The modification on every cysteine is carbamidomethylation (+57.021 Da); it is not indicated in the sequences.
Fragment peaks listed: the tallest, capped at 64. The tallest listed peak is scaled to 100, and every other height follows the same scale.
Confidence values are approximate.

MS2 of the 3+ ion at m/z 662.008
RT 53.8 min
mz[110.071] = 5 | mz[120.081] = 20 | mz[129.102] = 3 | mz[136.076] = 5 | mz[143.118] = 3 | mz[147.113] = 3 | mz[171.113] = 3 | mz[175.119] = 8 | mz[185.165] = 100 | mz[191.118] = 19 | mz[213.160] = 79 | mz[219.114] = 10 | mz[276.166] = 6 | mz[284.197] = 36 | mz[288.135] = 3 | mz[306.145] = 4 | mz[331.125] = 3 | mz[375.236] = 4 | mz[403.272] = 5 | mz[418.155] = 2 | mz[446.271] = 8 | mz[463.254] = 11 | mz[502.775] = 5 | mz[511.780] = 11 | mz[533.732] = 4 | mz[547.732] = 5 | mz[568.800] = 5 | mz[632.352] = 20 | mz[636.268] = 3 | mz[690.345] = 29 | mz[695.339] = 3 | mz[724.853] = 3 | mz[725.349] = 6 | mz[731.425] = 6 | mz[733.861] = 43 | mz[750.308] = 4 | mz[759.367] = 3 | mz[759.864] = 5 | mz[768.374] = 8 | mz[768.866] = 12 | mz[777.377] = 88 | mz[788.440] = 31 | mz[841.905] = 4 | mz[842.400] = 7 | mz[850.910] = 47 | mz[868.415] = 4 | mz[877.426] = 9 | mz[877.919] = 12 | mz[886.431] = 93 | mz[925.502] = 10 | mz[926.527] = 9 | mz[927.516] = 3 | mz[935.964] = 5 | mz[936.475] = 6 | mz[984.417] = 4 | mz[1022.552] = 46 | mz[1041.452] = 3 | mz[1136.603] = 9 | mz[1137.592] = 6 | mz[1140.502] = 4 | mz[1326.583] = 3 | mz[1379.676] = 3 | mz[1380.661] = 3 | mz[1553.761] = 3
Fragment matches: 110.071 imm H; 120.081 imm F; 143.118 internal VA-CO; 171.113 internal VA; 175.119 y1; 185.165 a2; 191.118 internal AF-CO; 213.160 b2; 219.114 internal AF; 276.166 y2; 284.197 b3; 288.135 internal AFS-H2O; 306.145 internal AFS; 331.125 internal SGGE; 375.236 y3; 446.271 y4; 463.254 y8++; 502.775 y9-H2O++; 511.780 y9++; 568.800 y10++; 632.352 y5; 690.345 y13++; 724.853 y14-H2O++; 725.349 y14-NH3++; 731.425 y6; 733.861 y14++; 768.374 y15-H2O++; 768.866 y15-NH3++; 777.377 y15++; 788.440 y7; 841.905 y16-H2O++; 842.400 y16-NH3++; 850.910 y16++; 877.426 y17-H2O++; 877.919 y17-NH3++; 886.431 y17++; 925.502 y8; 935.964 y18++; 1022.552 y9; 1136.603 y10; 1379.676 y13
Best hit: LVAFSSGGENPHGVWAVTR
Match confidence: near certain
PTMs: none
Elemental formula: C89H134N26O26
Protein match: Prolyl 3-hydroxylase 3 (P3h3, Q8CG70)
Protein positions: 641-659
Order not fixed by the main ion series: G7-E9

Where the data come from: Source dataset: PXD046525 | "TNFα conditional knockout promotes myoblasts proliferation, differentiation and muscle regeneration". Species of origin: Mus musculus. Recorded for this sample: material: primary myoblasts; genotype: floxed control (Tnf flox); time: 2 days differentiation; extract: cytoplasmic protein fraction. The digestion used trypsin. The instrument in this experiment was Orbitrap Exploris 480; ions were fragmented by HCD.